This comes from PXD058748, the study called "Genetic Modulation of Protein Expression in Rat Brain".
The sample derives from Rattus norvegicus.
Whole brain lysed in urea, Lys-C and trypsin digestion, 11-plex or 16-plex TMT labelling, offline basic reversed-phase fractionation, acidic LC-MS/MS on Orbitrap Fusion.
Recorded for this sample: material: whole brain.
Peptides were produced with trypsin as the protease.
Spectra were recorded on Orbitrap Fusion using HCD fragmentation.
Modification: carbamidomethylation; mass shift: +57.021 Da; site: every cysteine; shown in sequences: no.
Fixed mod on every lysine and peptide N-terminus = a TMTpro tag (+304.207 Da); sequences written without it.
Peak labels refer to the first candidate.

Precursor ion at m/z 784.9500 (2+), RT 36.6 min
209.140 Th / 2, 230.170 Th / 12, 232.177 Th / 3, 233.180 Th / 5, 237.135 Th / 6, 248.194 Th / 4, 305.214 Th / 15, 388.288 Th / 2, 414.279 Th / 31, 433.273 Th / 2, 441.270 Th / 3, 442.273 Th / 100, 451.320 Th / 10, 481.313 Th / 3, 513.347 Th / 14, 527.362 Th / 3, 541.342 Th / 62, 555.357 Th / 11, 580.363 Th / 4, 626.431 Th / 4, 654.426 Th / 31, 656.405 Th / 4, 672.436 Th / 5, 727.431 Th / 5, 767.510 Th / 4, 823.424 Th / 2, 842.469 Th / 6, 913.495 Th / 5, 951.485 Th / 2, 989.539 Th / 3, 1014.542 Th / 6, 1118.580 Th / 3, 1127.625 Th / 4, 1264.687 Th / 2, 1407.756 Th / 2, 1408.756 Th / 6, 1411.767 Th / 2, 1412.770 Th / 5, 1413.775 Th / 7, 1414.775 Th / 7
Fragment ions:
| m/z | ion |
|---|---|
| 451.320 | y1 |
| 580.363 | y2 |
| 727.431 | y3 |
| 913.495 | y5 |
| 1014.542 | y6 |
| 1127.625 | y7 |
| 442.273 | b1 |
| 555.357 | b2 |
| 656.405 | b3 |
| 842.469 | b5 |
| 989.539 | b6 |
| 1118.580 | b7 |
| 414.279 | a1 |
| 527.362 | a2 |
| 305.214 | whole tag |
Possible identities:
* HLTGEFEK 0.99
Mods: only the fixed ones
Formula: C59[13C]14H115N13[15N]4O20
Backbone bonds with an ion: 6 of 7
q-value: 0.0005
Neutral mass: 1567.885 Da
Residues the ladder does not order: G4-E5